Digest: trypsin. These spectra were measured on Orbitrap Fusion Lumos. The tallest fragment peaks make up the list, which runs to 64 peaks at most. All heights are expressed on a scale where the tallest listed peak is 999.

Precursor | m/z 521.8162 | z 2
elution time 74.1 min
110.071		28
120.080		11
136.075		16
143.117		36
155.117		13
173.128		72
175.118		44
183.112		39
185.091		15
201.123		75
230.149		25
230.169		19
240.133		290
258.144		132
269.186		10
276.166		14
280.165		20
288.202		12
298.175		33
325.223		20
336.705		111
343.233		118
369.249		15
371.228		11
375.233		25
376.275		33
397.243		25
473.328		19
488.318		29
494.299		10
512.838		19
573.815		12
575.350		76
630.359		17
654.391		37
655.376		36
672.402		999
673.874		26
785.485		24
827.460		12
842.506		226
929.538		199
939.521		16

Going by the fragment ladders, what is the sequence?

The 2+ precursor ion, m/z 521.8162, has neutral mass 1041.618 Da.

y ions, from the C-terminus, starting at water plus a proton (19.018):
y1 175.118: +156.100 = R
y2 276.166: +101.048 = T
y3 375.233: +99.067 = V
y4 488.318: +113.085 = L/I
y5 575.350: +87.032 = S
y6 672.402: +97.052 = P
y7 785.485: +113.083 = L/I
y8 842.506: +57.021 = G
y9 929.538: +87.032 = S
From the final y ion to the full peptide (MH+): 113.09 = L/I

b series read N-terminus first; origin at a proton (1.007):
b2 201.123: +200.116 = a mass that would fit L/I + S, or T + V
b3 258.144: +57.021 = G
b4 371.228: +113.084 = L/I

The spectrum matches LSGLPSLVTR, whose calculated mass is 1041.618 Da. These steps cannot tell L from I.

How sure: 99%
Ions assigned: 175.12 -> y1, 276.17 -> y2, 375.23 -> y3, 488.32 -> y4, 575.35 -> y5, 672.40 -> y6, 336.71 -> y6^2, 785.49 -> y7, 842.51 -> y8, 929.54 -> y9, 201.12 -> b2, 258.14 -> b3, 371.23 -> b4, 654.39 -> y6-H2O, 655.38 -> y6-NH3, 183.11 -> b2-H2O, 240.13 -> b3-H2O, 173.13 -> a2, 230.15 -> a3, 343.23 -> a4, 185.09 -> internal PS, 280.17 -> internal LPS-H2O, 298.18 -> internal LPS, 397.24 -> internal PSLV